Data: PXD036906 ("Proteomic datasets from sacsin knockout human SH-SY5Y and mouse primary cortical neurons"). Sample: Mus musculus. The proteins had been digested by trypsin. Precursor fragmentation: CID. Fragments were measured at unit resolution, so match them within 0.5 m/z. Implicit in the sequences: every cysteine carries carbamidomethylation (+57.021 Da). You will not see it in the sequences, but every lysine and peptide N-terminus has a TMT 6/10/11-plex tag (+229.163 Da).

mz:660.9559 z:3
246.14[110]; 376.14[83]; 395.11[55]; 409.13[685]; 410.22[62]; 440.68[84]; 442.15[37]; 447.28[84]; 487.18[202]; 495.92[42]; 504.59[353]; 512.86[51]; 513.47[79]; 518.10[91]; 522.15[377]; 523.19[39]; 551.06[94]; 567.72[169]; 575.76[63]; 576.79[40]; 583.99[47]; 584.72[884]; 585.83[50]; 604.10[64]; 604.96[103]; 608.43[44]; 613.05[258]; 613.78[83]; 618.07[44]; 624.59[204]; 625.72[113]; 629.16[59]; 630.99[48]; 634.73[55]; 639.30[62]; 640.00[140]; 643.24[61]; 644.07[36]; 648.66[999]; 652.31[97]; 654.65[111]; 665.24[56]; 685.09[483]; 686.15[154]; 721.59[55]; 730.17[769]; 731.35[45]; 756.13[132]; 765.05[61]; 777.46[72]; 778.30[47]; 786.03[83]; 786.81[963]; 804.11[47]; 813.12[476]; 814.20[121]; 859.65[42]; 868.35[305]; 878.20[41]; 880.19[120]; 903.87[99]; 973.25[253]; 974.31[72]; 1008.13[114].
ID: TNCCDQCGAYIYAR (prob. 99%)
Theoretical neutral mass: 1979.8491 Da; Precursor error: -1.6 ppm; Matched intensity: 76%; Bonds covered: 11 of 13; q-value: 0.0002; From protein: Zinc finger MYM-type protein 3 (Zmym3, Q9JLM4); Protein positions: 450-463; Organism: Mus musculus; Observed mass: 1979.846 Da; Residues the ladder does not order: T1-C3
Matched peaks: y2+ = 246.14, y3+ = 409.13, y4+ = 522.15, y5+ = 685.09, y6+ = 756.13, y7+ = 813.12, y8+ = 973.25, y8++ = 487.18, y9++ = 551.06, b3+ = 604.96, b4+ = 765.05, b5+ = 880.19, b5++ = 440.68, b6+ = 1008.13, b6++ = 504.59, b7++ = 584.72, b8++ = 613.05, b9++ = 648.66, b10++ = 730.17, b11++ = 786.81, b12++ = 868.35, b13++ = 903.87, y3+ isotope = 410.22, y4+ isotope = 523.19, y5+ isotope = 686.15, y7+ isotope = 814.20, y8+ isotope = 974.31